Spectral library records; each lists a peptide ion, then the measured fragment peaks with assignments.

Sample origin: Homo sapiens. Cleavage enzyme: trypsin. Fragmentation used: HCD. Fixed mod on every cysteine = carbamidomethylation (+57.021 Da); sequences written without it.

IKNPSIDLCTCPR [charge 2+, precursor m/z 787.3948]
101.071 3
110.071 8
129.102 75
136.076 2
137.116 2
147.112 2
157.097 3 int. PS-CO
166.061 3
167.081 2 int. PS-H2O
173.128 2 int. SI-CO
175.119 4 y1
184.108 2 int. NP-CO
185.092 4 int. PS
185.127 4
191.081 2
195.076 3
197.138 3
197.164 3
198.123 2
201.123 2 int. SI
208.108 7
209.092 2
212.102 7 int. NP
223.155 4
223.191 3
224.176 2 b2-H2O
225.134 2
225.159 2 b2-NH3
226.118 10
234.123 4
241.201 5
242.113 1
242.185 28 b2
243.144 4 int. KN
251.149 20
253.128 2
254.113 7
255.144 3 y2-NH3
264.097 2
265.081 2
271.139 21
272.171 7 y2
280.164 2
281.124 6 int. NPS-H2O
282.108 2
298.211 2
299.134 2 int. NPS
315.128 1
316.148 2 int. SID
327.134 2
338.217 4 b3-H2O
339.201 6 b3-NH3
356.228 38 b3
364.233 13
368.192 2
376.197 2 b7-NH3²⁺
394.206 3
413.201 5 int. PSID
432.201 5 y3
477.318 2
498.274 2
526.287 1 int. PSIDL
527.245 1
530.235 6
533.248 7 y4
548.354 2
599.323 2
601.328 3
609.782 13 y10²⁺
649.776 2
658.293 2 y11-NH3²⁺
666.805 3 y11²⁺
693.279 14 y5
698.397 2
724.371 2
730.850 6 y12²⁺
736.335 5
769.323 9
770.311 10
779.375 2
779.884 4
806.362 34 y6
921.388 35 y7
941.475 2
952.473 4
1028.507 4
1034.472 16 y8
1089.538 2
1099.544 5
1103.496 1 y9-H2O
1121.504 15 y9
1127.535 2
1200.550 3 y10-H2O
1201.540 4 y10-NH3
1212.628 6
1218.556 100 y10
1314.590 2 y11-H2O
1315.572 4 y11-NH3
1325.709 5
1332.599 36 y11
Confidence: 99%

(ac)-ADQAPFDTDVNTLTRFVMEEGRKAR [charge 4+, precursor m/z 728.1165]
114.056 4 b1
120.082 2 immonium F
133.062 4
169.099 1 int. AP
175.121 2 y1
217.136 5 int. PF-CO
226.085 2
229.084 11 b2
235.110 1
244.096 24 int. DQ
245.130 2 int. PF
246.111 10
270.111 2
294.193 3 y5²⁺
298.107 1
315.133 2 int. DQA
339.134 1 b3-H2O
357.144 19 b3
358.716 2 y6²⁺
360.160 3 int. PFD
410.170 1 b4-H2O
428.182 10 b4
538.797 1
539.298 2
576.237 1 int. PFDTD
617.069 1
621.326 6
621.575 9
636.354 3 y16³⁺
639.329 1
674.692 1 y17³⁺
691.346 1
708.380 10 y18³⁺
746.723 7 y19³⁺
795.746 7 y20³⁺
808.089 1
809.427 3
813.425 1
822.095 4
822.424 10
828.098 100 y21³⁺
845.771 1
851.776 17 y22³⁺
888.789 3
895.972 1 y15-NH3²⁺
896.485 1
904.489 2 y15²⁺
933.482 1
954.029 2 y16²⁺
1053.560 1 y18-NH3²⁺
1062.072 1 y18²⁺
1076.598 1
1077.587 2
1111.068 2 y19-NH3²⁺
1119.577 3 y19²⁺
1154.586 1
1163.607 1
1184.603 2 y20-NH3²⁺
1193.113 2 y20²⁺
Confidence: 99%

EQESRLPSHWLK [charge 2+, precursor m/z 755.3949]
110.071 26 immonium H
129.066 3
129.102 28 y1-H2O
130.065 8
130.086 6 y1-NH3
147.077 2
147.113 17 y1
159.092 52 immonium W
240.098 10 b2-H2O
241.081 2 b2-NH3
242.186 3 y2-H2O
255.149 2
258.108 6 b2
260.197 28 y2
272.175 11 int. WL-CO
300.171 3 int. WL
324.147 3 int. HW
369.141 3 b3-H2O
387.150 2 b3
419.224 3
425.214 3
446.276 48 y3
496.254 5
509.757 25
514.747 2
515.250 2
518.760 27
523.754 32 b9-H2O²⁺
532.679 2
532.759 67 b9²⁺
552.263 5
561.273 15
562.325 14 y9²⁺
567.270 2
583.333 8 y4
602.796 9
603.809 7
611.802 52
616.796 19 b10-H2O²⁺
617.812 12
621.312 6 int. PSHWL
625.800 98 b10²⁺
630.282 10 b5
635.784 5
644.294 5
645.320 2
645.812 2
647.338 2
655.420 2
659.838 2
664.823 2
668.342 15
670.364 2 y5
673.335 12 b11-H2O²⁺
679.372 2
681.871 3 y11-H2O²⁺
682.341 81 b11²⁺
690.872 19 y11²⁺
691.364 20
691.852 11
712.436 14
715.372 9 a6
725.361 3 b6-H2O
729.165 2
729.359 2
731.380 5
737.381 9
737.883 10
738.868 2
743.370 23 b6
746.389 100 precursor-H2O²⁺
750.046 2
767.419 23 y6
775.397 2
840.421 5 b7
846.428 5
880.498 6 y7
881.485 2
899.455 2 a8
909.442 14 b8-H2O
927.454 33 b8
934.128 3
1018.497 3
1036.509 14
1046.496 16 b9-H2O
1064.512 91 b9
1066.505 7
1106.579 2
1123.630 7 y9
1222.607 11
1223.578 4
1232.564 3
1234.604 2
1235.643 3 y10-NH3
1250.589 22 b10
1252.654 9
1253.678 3
1363.665 7 b11
1364.647 6
1381.650 2
Confidence: 99%

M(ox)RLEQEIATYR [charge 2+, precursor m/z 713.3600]
130.067 18
136.078 7 immonium Y
157.077 10
158.071 9
162.634 5
163.972 5
173.072 6
175.120 13 y1
185.073 13
200.814 6
240.100 9 int. EQ-H2O
257.094 7
257.339 6
258.109 9 int. EQ
260.142 17
269.095 100
269.172 7
271.155 8
276.138 7
286.120 47
288.137 12
304.132 12
320.151 36
417.597 8
431.729 12 y7-H2O²⁺
431.843 33
439.234 35 y3
510.271 47 y4
623.357 44 y5
641.281 25
752.399 33 y6
862.457 11 y7-H2O
879.244 9
880.458 51 y7
991.498 13 y8-H2O
1009.505 83 y8
1122.591 75 y9
1137.557 10
Confidence: 90%